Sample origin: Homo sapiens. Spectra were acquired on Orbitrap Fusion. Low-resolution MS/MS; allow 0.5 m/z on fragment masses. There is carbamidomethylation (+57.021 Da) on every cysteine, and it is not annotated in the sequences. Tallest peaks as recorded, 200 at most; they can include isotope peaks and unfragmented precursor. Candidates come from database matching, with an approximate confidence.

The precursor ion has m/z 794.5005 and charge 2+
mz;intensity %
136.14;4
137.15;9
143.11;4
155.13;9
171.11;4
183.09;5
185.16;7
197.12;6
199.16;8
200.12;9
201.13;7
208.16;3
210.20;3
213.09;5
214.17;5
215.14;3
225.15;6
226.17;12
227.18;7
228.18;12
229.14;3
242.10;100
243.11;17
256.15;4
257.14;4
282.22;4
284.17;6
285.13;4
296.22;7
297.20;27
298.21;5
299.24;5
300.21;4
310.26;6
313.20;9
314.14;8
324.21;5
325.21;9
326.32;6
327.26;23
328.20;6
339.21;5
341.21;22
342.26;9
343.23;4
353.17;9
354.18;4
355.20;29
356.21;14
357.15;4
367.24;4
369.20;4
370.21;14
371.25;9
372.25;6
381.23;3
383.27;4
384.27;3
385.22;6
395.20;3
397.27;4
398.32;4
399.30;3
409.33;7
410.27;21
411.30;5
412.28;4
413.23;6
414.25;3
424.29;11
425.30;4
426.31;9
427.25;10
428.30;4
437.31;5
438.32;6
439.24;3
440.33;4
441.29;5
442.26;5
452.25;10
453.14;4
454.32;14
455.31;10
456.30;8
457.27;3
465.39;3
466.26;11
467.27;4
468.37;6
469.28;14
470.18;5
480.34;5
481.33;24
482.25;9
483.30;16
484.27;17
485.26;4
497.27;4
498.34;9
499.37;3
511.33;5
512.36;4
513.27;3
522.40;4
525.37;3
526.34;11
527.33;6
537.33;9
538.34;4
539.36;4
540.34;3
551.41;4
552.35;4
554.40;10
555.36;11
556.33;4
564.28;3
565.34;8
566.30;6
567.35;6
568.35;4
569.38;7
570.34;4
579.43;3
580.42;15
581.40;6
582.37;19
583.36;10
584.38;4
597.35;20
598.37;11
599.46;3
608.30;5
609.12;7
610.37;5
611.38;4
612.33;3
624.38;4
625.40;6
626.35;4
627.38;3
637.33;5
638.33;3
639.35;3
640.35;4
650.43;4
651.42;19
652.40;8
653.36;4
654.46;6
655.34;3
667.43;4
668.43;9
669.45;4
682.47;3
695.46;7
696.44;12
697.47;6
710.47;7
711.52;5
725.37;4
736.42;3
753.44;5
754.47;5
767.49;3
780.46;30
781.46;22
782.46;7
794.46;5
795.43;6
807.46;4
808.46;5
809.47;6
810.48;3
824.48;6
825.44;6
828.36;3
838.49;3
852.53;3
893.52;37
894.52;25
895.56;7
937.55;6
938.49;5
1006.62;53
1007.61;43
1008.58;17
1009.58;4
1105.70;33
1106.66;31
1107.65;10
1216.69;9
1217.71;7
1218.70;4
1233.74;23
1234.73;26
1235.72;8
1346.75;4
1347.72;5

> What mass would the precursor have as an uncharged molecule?
1586.986 Da, which is the difference m/z − 1.00728 multiplied by 2.

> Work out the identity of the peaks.
155.13  y(1)
226.17  y(2)
297.20  y(3)
410.27  y(4)
481.33  y(5)
580.42  y(6)
651.42  y(7)
780.46  y(8)
893.52  y(9)
1006.62  y(10)
1105.70  y(11)
1233.74  y(12)
242.10  b(3)
355.20  b(4)
483.30  b(5)
582.37  b(6)
695.46  b(7)
808.46  b(8)
937.55  b(9)
137.15  y(1)-H2O
208.16  y(2)-H2O
1216.69  y(12)-NH3
466.26  b(5)-NH3
565.34  b(6)-NH3
214.17  a(3)
327.26  a(4)
554.40  a(6)
667.43  a(7)
411.30  y(4) iso1
467.27  b(5)-NH3 iso1
482.25  y(5) iso1
581.40  y(6) iso1
652.40  y(7) iso1
894.52  y(9) iso1
1007.61  y(10) iso1
1217.71  y(12)-NH3 iso1

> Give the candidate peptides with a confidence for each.
1) AGIIQVLLEAVAIAAK(+8.01): very strong

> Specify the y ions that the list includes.
y1, y2, y3, y4, y5, y6, y7, y8, y9, y10, y11 and y12.